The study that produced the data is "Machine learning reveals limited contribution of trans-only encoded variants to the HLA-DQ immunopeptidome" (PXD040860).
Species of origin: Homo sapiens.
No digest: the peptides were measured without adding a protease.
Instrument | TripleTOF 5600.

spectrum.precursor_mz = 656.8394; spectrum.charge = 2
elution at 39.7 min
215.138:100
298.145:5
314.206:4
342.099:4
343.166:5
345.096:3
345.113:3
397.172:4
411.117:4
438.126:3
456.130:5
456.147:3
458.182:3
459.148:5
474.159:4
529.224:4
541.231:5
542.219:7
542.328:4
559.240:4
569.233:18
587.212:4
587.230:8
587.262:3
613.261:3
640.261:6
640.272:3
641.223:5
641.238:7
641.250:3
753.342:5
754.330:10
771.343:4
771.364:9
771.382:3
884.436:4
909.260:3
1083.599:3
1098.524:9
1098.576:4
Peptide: EDDNIAIIDVPV
Confidence in the match: 99%
Modifications: none
Theoretical neutral mass: 1311.6558 Da
Error: +6.4 ppm
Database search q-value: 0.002
Protein match: Integral membrane protein 2A (ITM2A, O43736)
Species: Homo sapiens
Assignments:
y2 215.138
b7-NH3 754.330
b10 1098.524
b5 587.230
b6-NH3 641.238
b6-H2O 640.261
int DNI 343.166
b4-H2O 456.130
b7-H2O 753.342
b8 884.436
b3-H2O 342.099
b7 771.343
a5 559.240
y5 542.328
y3 314.206
int DDNI 458.182